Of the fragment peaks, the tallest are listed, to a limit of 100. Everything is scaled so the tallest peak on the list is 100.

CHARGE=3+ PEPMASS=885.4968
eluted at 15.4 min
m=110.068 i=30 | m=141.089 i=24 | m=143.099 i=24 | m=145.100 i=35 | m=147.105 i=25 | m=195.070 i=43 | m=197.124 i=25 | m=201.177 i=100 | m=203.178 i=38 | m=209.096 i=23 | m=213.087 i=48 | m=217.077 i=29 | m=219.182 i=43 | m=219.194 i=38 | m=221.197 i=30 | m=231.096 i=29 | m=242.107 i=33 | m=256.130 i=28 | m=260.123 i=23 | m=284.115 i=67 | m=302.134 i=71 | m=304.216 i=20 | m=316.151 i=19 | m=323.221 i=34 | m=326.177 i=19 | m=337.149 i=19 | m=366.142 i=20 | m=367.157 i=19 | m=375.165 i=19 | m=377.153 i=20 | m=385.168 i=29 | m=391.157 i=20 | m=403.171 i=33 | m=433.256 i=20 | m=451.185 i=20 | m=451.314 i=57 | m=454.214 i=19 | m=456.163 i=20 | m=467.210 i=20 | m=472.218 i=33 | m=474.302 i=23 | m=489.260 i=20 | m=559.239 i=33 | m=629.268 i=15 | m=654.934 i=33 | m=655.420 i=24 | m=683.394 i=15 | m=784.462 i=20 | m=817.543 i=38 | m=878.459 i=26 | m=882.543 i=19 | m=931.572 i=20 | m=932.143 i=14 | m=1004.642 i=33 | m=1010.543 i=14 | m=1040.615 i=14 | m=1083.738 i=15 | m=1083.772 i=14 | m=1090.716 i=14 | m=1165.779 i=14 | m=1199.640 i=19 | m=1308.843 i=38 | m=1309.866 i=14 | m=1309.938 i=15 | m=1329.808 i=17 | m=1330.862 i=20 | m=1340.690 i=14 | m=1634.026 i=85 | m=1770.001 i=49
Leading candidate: [Acetyl]-TSATSSSEVEPVEPQSLK[iTRAQ8plex]K[iTRAQ8plex], strong
Elemental formula: C100[13C]14H192N28[15N]2O41
Matched intensity: 26%
Source protein: Uncharacterized protein (Ahy_A04g020829, A0A445DIX8)
Position in protein: 2-20
Species: Arachis hypogaea
Residues the ladder does not order: T1-S2, T4-E8, V9-E10, P11-E13, P14-Q15, S16-K18
Ions assigned:
451.314: y1
1083.738: y4
1308.843: y6
654.934: y6++
1634.026: y9
931.572: y11++
231.096: b2
302.134: b3
213.087: b2-H2O
385.168: b4-H2O
559.239: b6-H2O
260.123: int(SAT)
316.151: int(SEV)

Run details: The sample originates from Arachis hypogaea. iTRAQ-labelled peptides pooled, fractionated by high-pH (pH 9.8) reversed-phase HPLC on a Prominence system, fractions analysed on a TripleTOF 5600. The sample: run type: fraction series; material: shell; extract: high-pH reversed-phase peptide fraction; itraq channels: mixed treatment conditions. Protein digestion was performed with trypsin. Acquisition instrument: TripleTOF 5600.